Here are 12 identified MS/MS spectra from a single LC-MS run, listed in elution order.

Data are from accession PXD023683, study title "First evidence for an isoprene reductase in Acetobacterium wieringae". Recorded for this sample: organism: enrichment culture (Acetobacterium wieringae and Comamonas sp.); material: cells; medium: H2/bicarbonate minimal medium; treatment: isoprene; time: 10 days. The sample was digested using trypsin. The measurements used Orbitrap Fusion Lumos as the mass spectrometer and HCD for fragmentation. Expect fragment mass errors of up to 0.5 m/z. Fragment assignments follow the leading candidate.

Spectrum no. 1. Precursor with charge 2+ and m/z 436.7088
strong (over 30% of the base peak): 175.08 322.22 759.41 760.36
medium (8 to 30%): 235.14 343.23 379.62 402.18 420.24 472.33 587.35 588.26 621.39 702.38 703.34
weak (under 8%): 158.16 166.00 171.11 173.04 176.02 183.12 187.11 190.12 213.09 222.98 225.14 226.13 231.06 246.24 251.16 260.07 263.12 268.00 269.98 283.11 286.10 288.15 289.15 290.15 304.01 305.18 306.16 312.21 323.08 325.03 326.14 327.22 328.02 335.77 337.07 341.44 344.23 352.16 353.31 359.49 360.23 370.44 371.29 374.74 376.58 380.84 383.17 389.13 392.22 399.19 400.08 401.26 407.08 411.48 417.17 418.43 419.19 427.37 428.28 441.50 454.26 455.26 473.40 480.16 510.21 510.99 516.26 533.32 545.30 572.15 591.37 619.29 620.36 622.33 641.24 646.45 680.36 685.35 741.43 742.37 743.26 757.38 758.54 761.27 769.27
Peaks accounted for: 158.16 y1-NH3+, 171.11 b2+, 175.08 y1+, 246.24 y2+, 343.23 y3+, 401.26 b4+, 454.26 y4-H2O+, 472.33 y4+, 473.40 y4+ isotope, 587.35 y5+, 588.26 y5+ isotope, 702.38 y6+, 703.34 y6+ isotope, 741.43 y7-H2O+, 759.41 y7+, 760.36 y7+ isotope
Sequence: IGDDEPAR (0.99)

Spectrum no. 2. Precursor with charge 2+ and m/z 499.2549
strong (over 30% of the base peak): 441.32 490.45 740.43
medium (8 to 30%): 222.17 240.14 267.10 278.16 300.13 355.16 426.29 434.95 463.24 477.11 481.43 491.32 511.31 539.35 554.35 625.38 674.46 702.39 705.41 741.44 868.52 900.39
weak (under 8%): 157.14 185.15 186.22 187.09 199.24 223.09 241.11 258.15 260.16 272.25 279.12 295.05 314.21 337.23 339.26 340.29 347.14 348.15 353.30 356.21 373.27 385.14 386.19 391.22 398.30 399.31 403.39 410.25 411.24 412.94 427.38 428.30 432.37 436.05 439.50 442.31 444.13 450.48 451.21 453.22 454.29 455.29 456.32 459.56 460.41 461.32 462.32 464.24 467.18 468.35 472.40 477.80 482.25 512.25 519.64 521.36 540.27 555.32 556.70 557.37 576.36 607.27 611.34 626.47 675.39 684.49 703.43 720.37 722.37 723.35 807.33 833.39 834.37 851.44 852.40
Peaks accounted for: 240.14 b2-H2O+, 258.15 b2+, 260.16 y2-H2O+, 278.16 y2+, 355.16 b3-H2O+, 373.27 b3+, 434.95 y7++, 441.32 y3+, 442.31 y3+ isotope, 490.45 parent-H2O++, 539.35 b5-H2O+, 554.35 y4+, 555.32 y4+ isotope, 557.37 b5+, 625.38 y5+, 626.47 y5+ isotope, 702.39 b6-H2O+, 720.37 b6+, 722.37 y6-H2O+, 740.43 y6+, 741.44 y6+ isotope, 833.39 b7-H2O+, 868.52 y7+
Sequence: EKDALYMK (0.99)

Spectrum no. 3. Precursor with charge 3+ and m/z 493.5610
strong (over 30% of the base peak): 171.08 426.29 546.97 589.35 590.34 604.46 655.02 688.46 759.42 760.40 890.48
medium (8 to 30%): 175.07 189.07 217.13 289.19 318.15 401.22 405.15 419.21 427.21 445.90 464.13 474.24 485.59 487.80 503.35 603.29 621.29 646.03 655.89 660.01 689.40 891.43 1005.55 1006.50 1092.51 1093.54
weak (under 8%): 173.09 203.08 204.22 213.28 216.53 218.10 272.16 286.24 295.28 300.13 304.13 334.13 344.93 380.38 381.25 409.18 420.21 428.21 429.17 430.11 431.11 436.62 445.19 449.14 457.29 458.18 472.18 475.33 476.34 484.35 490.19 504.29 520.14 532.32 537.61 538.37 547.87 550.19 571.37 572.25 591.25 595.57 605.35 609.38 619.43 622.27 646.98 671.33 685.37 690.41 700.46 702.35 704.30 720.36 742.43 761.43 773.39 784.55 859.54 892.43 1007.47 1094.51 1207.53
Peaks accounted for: 171.08 b2+, 175.07 y1+, 289.19 y2+, 380.38 y6++, 426.29 y3+, 427.21 y3+ isotope, 445.90 y7++ or b9++, 474.24 b5+, 487.80 parent-H2O+++, 503.35 y8++, 546.97 y9++, 589.35 y4+ or b6+, 604.46 y10++, 646.03 y11-H2O++, 655.02 y11++, 688.46 y5+, 689.40 y5+ isotope, 702.35 b7-H2O+, 720.36 b7+, 759.42 y6+, 760.40 y6+ isotope, 773.39 b8-H2O+, 890.48 y7+ or b9+, 1005.55 y8+, 1006.50 y8+ isotope, 1092.51 y9+, 1093.54 y9+ isotope, 1207.53 y10+
Sequence: AVTDSDMAVYHNR (0.99)

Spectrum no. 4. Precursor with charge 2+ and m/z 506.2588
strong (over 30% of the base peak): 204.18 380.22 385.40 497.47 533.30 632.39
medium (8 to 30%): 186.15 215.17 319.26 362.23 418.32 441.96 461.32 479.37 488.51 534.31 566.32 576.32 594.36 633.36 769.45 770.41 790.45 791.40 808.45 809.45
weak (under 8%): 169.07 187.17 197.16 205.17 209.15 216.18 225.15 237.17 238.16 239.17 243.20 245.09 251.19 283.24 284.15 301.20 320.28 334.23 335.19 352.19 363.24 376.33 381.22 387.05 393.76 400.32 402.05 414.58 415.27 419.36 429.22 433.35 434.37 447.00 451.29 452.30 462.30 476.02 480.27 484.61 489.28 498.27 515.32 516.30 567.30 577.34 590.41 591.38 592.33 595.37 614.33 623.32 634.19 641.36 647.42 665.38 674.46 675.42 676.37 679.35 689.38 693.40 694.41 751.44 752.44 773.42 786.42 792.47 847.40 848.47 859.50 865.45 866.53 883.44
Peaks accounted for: 186.15 y2-H2O+, 204.18 y2+, 215.17 a2+, 225.15 b2-H2O+, 243.20 b2+, 301.20 y3-H2O+, 319.26 y3+, 352.19 a3+, 362.23 b3-H2O+, 380.22 b3+, 381.22 b3+ isotope, 385.40 y7++, 400.32 y4-H2O+, 418.32 y4+, 419.36 y4+ isotope, 441.96 y8++, 451.29 a4+, 461.32 b4-H2O+, 462.30 b4-H2O+ isotope, 479.37 b4+, 480.27 b4+ isotope, 497.47 parent-H2O++, 515.32 y5-H2O+, 533.30 y5+, 534.31 y5+ isotope, 566.32 a5+, 576.32 b5-H2O+, 577.34 b5-H2O+ isotope, 594.36 b5+, 595.37 b5+ isotope, 632.39 y6+, 633.36 y6+ isotope, 675.42 b6-H2O+, 676.37 b6-H2O+ isotope, 693.40 b6+, 694.41 b6+ isotope, 751.44 y7-H2O+, 769.45 y7+, 770.41 y7+ isotope, 790.45 b7-H2O+, 791.40 b7-H2O+ isotope, 808.45 b7+, 809.45 b7+ isotope, 847.40 b8-H2O+, 848.47 b8-H2O+ isotope, 865.45 b8+
Sequence: ELHVDVDGK (0.99)

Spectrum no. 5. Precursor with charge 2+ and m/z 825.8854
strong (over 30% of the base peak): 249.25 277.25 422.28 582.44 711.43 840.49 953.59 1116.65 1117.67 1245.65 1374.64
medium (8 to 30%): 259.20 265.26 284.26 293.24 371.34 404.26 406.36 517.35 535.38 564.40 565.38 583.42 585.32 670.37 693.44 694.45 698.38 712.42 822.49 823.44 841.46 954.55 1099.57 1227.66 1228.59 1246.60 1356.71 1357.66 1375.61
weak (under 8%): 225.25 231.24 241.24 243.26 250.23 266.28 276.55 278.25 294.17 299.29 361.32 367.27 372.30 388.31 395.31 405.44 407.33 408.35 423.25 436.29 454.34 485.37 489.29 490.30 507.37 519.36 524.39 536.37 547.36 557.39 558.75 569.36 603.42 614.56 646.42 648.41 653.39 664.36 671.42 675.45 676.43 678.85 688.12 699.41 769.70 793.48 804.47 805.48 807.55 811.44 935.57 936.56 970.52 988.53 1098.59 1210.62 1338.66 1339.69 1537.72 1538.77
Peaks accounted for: 249.25 a2+, 259.20 b2-H2O+, 277.25 b2+, 284.26 y2+, 371.34 y3+, 388.31 b3-H2O+, 406.36 b3+, 407.33 b3+ isotope, 485.37 y4+, 507.37 a4+, 517.35 b4-H2O+, 535.38 b4+, 536.37 b4+ isotope, 564.40 y5-H2O+, 565.38 y5-NH3+, 582.44 y5+, 583.42 y5+ isotope, 670.37 a5+, 693.44 y6-H2O+, 698.38 b5+, 699.41 b5+ isotope, 711.43 y6+, 712.42 y6+ isotope, 793.48 b6-H2O+, 811.44 b6+, 822.49 y7-H2O+, 840.49 y7+, 841.46 y7+ isotope, 935.57 y8-H2O+, 953.59 y8+, 954.55 y8+ isotope, 1098.59 y9-H2O+, 1099.57 y9-NH3+, 1116.65 y9+, 1117.67 y9+ isotope, 1227.66 y10-H2O+, 1228.59 y10-H2O+ isotope, 1245.65 y10+, 1246.60 y10+ isotope, 1356.71 y11-H2O+, 1374.64 y11+, 1375.61 y11+ isotope, 1537.72 y12+, 1538.77 y12+ isotope
Sequence: LYEEYLEEPNSHK (0.99)

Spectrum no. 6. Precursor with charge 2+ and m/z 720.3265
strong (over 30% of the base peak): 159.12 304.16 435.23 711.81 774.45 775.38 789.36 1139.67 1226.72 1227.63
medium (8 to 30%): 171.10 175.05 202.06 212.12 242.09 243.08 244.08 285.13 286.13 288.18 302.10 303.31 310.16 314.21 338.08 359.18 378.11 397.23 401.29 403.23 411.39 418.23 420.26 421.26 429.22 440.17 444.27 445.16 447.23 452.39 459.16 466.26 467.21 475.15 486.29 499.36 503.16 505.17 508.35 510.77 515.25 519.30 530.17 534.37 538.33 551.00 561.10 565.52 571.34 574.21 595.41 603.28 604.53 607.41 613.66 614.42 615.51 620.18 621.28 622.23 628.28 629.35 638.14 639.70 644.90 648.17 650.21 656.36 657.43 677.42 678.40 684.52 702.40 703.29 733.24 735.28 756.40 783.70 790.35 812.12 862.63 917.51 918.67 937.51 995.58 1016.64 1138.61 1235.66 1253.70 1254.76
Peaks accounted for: 302.10 b2+, 359.18 b3+, 403.23 y4-NH3+, 418.23 a4+, 420.26 y4+, 421.26 y4+ isotope, 503.16 b5+, 677.42 y7+, 711.81 parent-H2O++, 756.40 y8-H2O+, 774.45 y8+, 775.38 y8+ isotope, 937.51 y9+, 1138.61 y12+, 1253.70 y13+, 1254.76 y13+ isotope
Sequence: WDGSGYPSGLSGEK (0.99)

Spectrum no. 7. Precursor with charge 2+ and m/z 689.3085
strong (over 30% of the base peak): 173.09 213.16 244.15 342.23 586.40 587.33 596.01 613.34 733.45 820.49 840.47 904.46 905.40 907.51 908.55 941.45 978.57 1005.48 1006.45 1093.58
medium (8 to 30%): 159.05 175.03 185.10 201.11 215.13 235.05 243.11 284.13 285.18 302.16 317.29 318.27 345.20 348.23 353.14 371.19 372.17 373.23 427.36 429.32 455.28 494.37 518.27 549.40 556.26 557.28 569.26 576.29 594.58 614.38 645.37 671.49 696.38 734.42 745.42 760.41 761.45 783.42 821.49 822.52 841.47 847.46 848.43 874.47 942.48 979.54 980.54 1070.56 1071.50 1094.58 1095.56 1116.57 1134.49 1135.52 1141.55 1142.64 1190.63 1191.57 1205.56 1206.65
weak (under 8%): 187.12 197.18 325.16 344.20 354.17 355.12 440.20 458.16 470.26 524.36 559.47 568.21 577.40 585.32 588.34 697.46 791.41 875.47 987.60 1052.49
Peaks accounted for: 173.09 b2+, 175.03 y1+, 244.15 b3+, 345.20 a4+, 373.23 b4+, 556.26 y4+, 613.34 y5+, 614.38 y5+ isotope, 760.41 y6+, 761.45 y6+ isotope, 847.46 y7+, 848.43 y7+ isotope, 904.46 y8+, 905.40 y8+ isotope, 987.60 y9-H2O+, 1005.48 y9+, 1006.45 y9+ isotope, 1116.57 y10-H2O+, 1134.49 y10+, 1135.52 y10+ isotope, 1205.56 y11+, 1206.65 y11+ isotope
Sequence: TAAETGSFGSM[Oxidation]FR (0.99)

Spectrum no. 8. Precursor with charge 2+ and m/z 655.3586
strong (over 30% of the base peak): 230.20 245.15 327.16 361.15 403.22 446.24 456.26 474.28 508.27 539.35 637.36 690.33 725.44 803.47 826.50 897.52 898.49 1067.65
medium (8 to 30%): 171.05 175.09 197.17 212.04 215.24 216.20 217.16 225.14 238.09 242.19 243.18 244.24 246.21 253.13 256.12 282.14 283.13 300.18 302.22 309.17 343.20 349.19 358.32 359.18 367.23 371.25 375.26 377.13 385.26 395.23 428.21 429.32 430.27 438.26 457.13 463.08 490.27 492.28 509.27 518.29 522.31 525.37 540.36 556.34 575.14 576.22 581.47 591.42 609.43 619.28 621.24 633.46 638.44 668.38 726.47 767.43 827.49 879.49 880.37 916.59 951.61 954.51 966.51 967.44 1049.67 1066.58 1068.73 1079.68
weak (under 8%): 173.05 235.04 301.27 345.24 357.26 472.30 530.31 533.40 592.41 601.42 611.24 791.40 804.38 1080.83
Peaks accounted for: 175.09 y1+, 215.24 a2+, 225.14 b2-H2O+, 243.18 b2+, 246.21 y2+, 282.14 b3-H2O+, 300.18 b3+, 327.16 y3-H2O+, 345.24 y3+, 385.26 a4+, 395.23 b4-H2O+, 522.31 y5-NH3+, 539.35 y5+, 540.36 y5+ isotope, 668.38 y6+, 725.44 y7+, 726.47 y7+ isotope, 826.50 y8+, 827.49 y8+ isotope, 879.49 y9-H2O+, 897.52 y9+, 898.49 y9+ isotope, 1067.65 y11+, 1068.73 y11+ isotope
Sequence: EIGLATGEPPVAR (0.99)

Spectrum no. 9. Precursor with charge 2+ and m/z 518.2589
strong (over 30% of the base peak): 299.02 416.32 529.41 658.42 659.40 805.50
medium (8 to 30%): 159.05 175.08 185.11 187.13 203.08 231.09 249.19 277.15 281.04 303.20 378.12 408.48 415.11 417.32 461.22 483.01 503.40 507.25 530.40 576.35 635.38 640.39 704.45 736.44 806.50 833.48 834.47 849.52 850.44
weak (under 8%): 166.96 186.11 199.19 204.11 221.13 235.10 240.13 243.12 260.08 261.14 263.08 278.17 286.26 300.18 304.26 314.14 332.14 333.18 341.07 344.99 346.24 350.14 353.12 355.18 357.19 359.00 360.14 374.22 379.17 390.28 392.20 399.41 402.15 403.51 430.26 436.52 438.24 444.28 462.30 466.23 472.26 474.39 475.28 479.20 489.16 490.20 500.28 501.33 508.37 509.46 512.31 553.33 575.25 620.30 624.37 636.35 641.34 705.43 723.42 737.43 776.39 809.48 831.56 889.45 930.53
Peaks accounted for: 175.08 y1+, 203.08 a2+, 231.09 b2+, 303.20 y2+, 350.14 a3+, 378.12 b3+, 379.17 b3+ isotope, 416.32 y3+, 417.32 y3+ isotope, 489.16 b4-H2O+, 507.25 b4+, 508.37 b4+ isotope, 512.31 y4-NH3+, 529.41 y4+, 530.40 y4+ isotope, 620.30 b5+, 640.39 y5-H2O+, 658.42 y5+, 659.40 y5+ isotope, 805.50 y6+, 806.50 y6+ isotope
Sequence: DDFEIIQR (0.99)

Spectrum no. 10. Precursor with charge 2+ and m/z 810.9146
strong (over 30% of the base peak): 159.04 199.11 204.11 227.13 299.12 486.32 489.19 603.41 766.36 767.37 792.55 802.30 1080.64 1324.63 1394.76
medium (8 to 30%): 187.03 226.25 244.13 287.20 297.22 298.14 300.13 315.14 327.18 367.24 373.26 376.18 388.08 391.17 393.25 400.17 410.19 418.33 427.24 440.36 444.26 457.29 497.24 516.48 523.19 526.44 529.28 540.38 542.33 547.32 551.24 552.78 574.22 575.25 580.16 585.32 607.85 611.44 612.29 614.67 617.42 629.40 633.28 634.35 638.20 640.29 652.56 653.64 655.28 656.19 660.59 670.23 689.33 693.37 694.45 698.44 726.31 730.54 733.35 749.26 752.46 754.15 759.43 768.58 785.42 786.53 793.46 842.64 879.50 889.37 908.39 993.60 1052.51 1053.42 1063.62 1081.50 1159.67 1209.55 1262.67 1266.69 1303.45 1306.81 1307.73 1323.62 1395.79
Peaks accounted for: 199.11 a2+, 204.11 y2+, 227.13 b2+, 298.14 b3+, 327.18 a4+, 376.18 y4+, 440.36 y8++, 489.19 y5+, 523.19 b6-H2O+, 585.32 y6-H2O+, 603.41 y6+, 766.36 y7+, 767.37 y7+ isotope, 802.30 parent-H2O++, 879.50 y8+, 993.60 y9+, 1080.64 y10+, 1081.50 y10+ isotope, 1209.55 y11+, 1266.69 y12+, 1323.62 y13+, 1394.76 y14+, 1395.79 y14+ isotope
Sequence: LLAGGESNIYNLGDGK (0.99)

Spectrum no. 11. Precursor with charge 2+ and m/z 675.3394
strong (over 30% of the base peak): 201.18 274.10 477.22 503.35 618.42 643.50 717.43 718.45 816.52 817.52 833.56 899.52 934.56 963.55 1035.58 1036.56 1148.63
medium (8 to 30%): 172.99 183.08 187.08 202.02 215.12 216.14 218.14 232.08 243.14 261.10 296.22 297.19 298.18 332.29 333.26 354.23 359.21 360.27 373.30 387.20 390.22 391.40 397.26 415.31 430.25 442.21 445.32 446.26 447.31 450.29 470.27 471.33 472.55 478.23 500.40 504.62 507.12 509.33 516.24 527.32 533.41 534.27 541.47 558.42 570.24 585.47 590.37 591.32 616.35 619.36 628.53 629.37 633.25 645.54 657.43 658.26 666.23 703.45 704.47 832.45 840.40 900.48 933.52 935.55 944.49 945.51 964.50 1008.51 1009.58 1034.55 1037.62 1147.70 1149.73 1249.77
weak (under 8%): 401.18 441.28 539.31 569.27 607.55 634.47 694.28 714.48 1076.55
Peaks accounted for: 215.12 y2-NH3+, 232.08 y2+, 274.10 b3+, 333.26 y3+, 359.21 a4+ or y7++, 387.20 b4+, 503.35 y5+, 516.24 b5-H2O+, 534.27 b5+, 618.42 y6+, 619.36 y6+ isotope, 633.25 b6+, 714.48 b7-H2O+, 717.43 y7+, 718.45 y7+ isotope, 816.52 y8+, 817.52 y8+ isotope, 945.51 y9-H2O+, 963.55 y9+, 964.50 y9+ isotope, 1076.55 y10+
Sequence: TGDLM[Oxidation]VVDGLTGR (0.99)

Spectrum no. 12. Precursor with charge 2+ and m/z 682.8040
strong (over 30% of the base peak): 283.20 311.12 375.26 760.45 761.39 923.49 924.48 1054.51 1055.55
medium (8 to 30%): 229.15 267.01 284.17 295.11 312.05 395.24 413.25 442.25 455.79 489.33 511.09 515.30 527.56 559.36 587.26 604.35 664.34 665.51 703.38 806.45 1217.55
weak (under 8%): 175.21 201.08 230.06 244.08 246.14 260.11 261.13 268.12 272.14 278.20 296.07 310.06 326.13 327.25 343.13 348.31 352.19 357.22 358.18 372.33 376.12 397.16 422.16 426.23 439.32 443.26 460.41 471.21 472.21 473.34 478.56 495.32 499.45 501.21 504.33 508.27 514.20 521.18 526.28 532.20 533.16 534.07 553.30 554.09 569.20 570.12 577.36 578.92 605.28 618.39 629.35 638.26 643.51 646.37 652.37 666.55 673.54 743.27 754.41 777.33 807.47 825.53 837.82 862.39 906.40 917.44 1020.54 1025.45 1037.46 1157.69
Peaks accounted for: 278.20 y2+, 283.20 a2+, 311.12 b2+, 357.22 y3-H2O+, 375.26 y3+, 376.12 y3+ isotope, 442.25 b3+, 489.33 y4+, 577.36 a4+, 587.26 b4-H2O+ or y5-NH3+, 604.35 y5+, 703.38 y6+, 760.45 y7+, 923.49 y8+, 924.48 y8+ isotope, 1037.46 y9-NH3+, 1054.51 y9+, 1055.55 y9+ isotope, 1217.55 y10+
Sequence: FYMYGVDNPMK (0.99)